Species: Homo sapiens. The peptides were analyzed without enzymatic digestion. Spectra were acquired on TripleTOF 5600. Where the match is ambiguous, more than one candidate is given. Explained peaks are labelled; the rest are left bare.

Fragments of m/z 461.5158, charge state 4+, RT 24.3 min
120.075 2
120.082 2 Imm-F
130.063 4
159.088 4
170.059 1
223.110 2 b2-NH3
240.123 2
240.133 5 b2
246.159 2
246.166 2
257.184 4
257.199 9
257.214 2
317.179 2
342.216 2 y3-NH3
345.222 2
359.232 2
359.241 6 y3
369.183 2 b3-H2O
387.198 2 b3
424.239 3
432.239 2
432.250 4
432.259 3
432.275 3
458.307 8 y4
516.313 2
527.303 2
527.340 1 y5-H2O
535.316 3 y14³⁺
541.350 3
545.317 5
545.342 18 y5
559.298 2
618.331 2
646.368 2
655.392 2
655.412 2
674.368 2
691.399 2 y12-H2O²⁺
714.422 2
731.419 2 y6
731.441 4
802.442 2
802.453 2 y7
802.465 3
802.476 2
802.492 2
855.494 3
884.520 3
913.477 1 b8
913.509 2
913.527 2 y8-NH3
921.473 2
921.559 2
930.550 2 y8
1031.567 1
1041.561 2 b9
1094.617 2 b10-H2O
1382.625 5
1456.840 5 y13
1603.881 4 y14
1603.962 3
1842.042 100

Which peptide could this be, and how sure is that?
[Gln->pyro-Glu]-QKFGERALKAWSVARL
How sure: firm